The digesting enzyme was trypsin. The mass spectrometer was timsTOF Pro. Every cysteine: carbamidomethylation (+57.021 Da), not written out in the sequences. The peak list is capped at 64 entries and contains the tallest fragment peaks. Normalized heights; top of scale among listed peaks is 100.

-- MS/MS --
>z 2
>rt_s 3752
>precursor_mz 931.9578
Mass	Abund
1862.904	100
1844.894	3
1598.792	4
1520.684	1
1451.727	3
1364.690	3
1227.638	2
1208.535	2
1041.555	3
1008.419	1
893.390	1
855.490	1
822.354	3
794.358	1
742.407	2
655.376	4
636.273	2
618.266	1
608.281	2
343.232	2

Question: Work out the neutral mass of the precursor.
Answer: With 1.00728 as the proton mass, (m/z − 1.00728) × 2 = 1861.901 Da.

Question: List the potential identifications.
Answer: TYFSHWADLSPGSAPVK
Est. probability: 0.99

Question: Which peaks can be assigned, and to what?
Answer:
343.232: y3
655.376: y7
742.407: y8
855.490: y9
1041.555: y11
1227.638: y12
1364.690: y13
1451.727: y14
1598.792: y15
636.273: b5
822.354: b6
893.390: b7
1008.419: b8
1208.535: b10
1520.684: b14
618.266: b5-H2O
608.281: a5
794.358: a6
1862.904: precursor